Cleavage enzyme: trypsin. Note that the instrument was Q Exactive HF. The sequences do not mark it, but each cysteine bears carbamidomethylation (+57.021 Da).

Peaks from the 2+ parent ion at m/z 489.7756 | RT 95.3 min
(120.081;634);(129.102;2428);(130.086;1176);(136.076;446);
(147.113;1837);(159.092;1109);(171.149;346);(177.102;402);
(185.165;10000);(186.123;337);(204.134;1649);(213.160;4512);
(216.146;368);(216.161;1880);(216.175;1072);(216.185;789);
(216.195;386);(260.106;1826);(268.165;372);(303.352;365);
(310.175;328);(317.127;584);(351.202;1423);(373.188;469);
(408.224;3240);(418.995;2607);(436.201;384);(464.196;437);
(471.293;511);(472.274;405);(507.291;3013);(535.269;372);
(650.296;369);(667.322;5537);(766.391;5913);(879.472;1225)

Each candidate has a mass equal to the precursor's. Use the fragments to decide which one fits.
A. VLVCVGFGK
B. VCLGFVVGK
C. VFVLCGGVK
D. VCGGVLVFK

Option A: VLVCVGFGK.

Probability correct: 0.99
What each peak is:
185.165: a(2)
766.391: y(7)
667.322: y(6)
213.160: b(2)
408.224: y(4)
507.291: y(5)
129.102: y(1)-H2O
147.113: y(1)
260.106: internal VC
204.134: y(2)
351.202: y(3)
879.472: y(8)
130.086: y(1)-NH3
120.081: imm(F)
317.127: internal CVG
373.188: internal LVC
464.196: internal CVGF
650.296: y(6)-NH3
186.123: y(2)-H2O